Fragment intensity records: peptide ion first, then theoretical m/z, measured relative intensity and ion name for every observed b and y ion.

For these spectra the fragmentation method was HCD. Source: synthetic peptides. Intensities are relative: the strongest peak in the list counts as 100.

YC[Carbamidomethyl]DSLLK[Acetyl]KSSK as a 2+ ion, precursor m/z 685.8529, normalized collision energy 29
147.11 / 13 <y1>
234.14 / 11 <y2>
321.18 / 28 <y3>
324.10 / 39 <b2>
439.13 / 25 <b3>
449.27 / 28 <y4>
466.79 / 8 <y8^2>
524.31 / 8 <y9^2>
526.16 / 9 <b4>
604.32 / 78 <y10^2>
619.38 / 38 <y5>
639.24 / 5 <b5>
732.46 / 42 <y6>
752.33 / 2 <b6>
845.55 / 18 <y7>
922.43 / 5 <b7>
932.58 / 44 <y8>
1047.60 / 100 <y9>
1137.56 / 7 <b9>
1207.64 / 16 <y10>
1224.59 / 6 <b10>

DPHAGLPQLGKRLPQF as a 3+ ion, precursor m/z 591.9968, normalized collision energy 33
166.09 / 64 <y1>
213.09 / 6 <b2>
294.14 / 3 <y2>
344.67 / 9 <b7^2>
350.15 / 17 <b3>
391.20 / 17 <y3>
408.70 / 4 <b8^2>
421.18 / 5 <b4>
423.25 / 8 <y7^2>
478.20 / 4 <b5>
479.80 / 9 <y8^2>
504.28 / 3 <y4>
543.82 / 3 <y9^2>
591.29 / 22 <b6>
592.35 / 100 <y10^2>
648.89 / 5 <y11^2>
660.38 / 9 <y5>
677.40 / 26 <y12^2>
688.34 / 4 <b7>
712.92 / 65 <y13^2>
781.45 / 15 <y14^2>
788.48 / 8 <y6>
816.40 / 6 <b8>
845.50 / 37 <y7>
958.58 / 15 <y8>
1086.64 / 3 <y9>
1183.69 / 6 <y10>

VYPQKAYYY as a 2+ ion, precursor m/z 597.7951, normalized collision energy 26
182.08 / 5 <y1>
263.14 / 14 <b2>
345.14 / 3 <y2>
466.73 / 100 <y7^2>
548.26 / 5 <y8^2>
707.34 / 3 <y5>
835.40 / 2 <y6>
850.45 / 3 <b7>
932.45 / 52 <y7>
1013.51 / 2 <b8>

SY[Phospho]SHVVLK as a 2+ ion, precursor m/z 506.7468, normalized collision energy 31
147.11 / 100 <y1>
260.20 / 66 <y2>
298.20 / 2 <y5^2>
327.62 / 18 <b5^2>
331.07 / 55 <b2>
341.72 / 7 <y6^2>
359.27 / 42 <y3>
377.15 / 11 <b6^2>
418.10 / 11 <b3>
458.33 / 25 <y4>
463.23 / 25 <y7^2>
555.16 / 70 <b4>
595.39 / 17 <y5>
654.23 / 89 <b5>
682.42 / 64 <y6>
753.30 / 98 <b6>
866.38 / 34 <b7>
925.45 / 11 <y7>

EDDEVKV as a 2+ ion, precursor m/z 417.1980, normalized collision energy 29
118.09 / 20 <y1>
245.08 / 54 <b2>
246.18 / 100 <y2>
345.25 / 27 <y3>
360.10 / 11 <b3>
474.29 / 13 <y4>
589.32 / 29 <y5>
704.35 / 14 <y6>

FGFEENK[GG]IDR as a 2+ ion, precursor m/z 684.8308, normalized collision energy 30
175.12 / 33 <y1>
205.10 / 37 <b2>
290.15 / 35 <y2>
352.17 / 22 <b3>
403.23 / 30 <y3>
481.21 / 12 <b4>
509.25 / 13 <y7^2>
582.79 / 26 <y8^2>
611.30 / 22 <y9^2>
645.37 / 28 <y4>
759.41 / 57 <y5>
888.45 / 93 <y6>
1017.50 / 100 <y7>
1164.56 / 17 <y8>
1221.59 / 30 <y9>

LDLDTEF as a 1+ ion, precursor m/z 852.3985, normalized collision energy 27
229.12 / 23 <b2>
342.20 / 18 <b3>
396.18 / 17 <y3>
457.23 / 52 <b4>
511.20 / 11 <y4>
558.28 / 69 <b5>
624.29 / 23 <y5>
687.32 / 100 <b6>

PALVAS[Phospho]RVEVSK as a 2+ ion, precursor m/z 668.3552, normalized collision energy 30
147.11 / 64 <y1>
169.10 / 100 <b2>
234.14 / 76 <y2>
282.18 / 81 <b3>
333.21 / 50 <y3>
381.25 / 22 <b4>
462.26 / 37 <y4>
502.25 / 28 <b9^2>
584.31 / 42 <y10^2>
874.45 / 18 <b8>
1003.50 / 43 <b9>
1102.57 / 46 <b10>

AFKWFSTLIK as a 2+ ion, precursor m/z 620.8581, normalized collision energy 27
147.11 / 15 <y1>
219.11 / 9 <b2>
260.20 / 9 <y2>
347.21 / 9 <b3>
373.28 / 3 <y3>
474.33 / 3 <y4>
491.26 / 1 <b8^2>
511.81 / 87 <y8^2>
533.29 / 19 <b4>
561.36 / 13 <y5>
585.34 / 19 <y9^2>
680.36 / 5 <b5>
708.43 / 46 <y6>
767.39 / 1 <b6>
868.44 / 3 <b7>
894.51 / 100 <y7>
981.52 / 8 <b8>
1022.60 / 25 <y8>
1094.60 / 6 <b9>

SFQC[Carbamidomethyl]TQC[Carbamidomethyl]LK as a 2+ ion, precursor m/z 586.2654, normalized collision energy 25
147.11 / 32 <y1>
235.11 / 43 <b2>
260.20 / 8 <y2>
363.17 / 19 <b3>
420.23 / 19 <y3>
469.22 / 62 <y7^2>
523.20 / 8 <b4>
542.75 / 14 <y8^2>
548.29 / 14 <y4>
649.33 / 38 <y5>
809.36 / 100 <y6>
937.42 / 46 <y7>

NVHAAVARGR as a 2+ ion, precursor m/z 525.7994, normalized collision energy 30
175.12 / 18 <y1>
232.14 / 5 <y2>
350.71 / 4 <y7^2>
351.18 / 26 <b3>
419.24 / 100 <y8^2>
422.21 / 15 <b4>
459.28 / 5 <y4>
468.78 / 15 <y9^2>
493.25 / 6 <b5>
558.35 / 11 <y5>
629.38 / 25 <y6>
663.36 / 14 <b7>
700.42 / 34 <y7>
837.48 / 18 <y8>

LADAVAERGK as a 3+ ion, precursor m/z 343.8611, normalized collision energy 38
147.11 / 2 <y1>
185.13 / 7 <b2>
204.13 / 9 <y2>
280.66 / 3 <y5^2>
300.16 / 6 <b3>
330.20 / 5 <y6^2>
360.24 / 16 <y3>
489.28 / 17 <y4>
560.32 / 100 <y5>
659.38 / 28 <y6>
730.42 / 12 <y7>
845.45 / 3 <y8>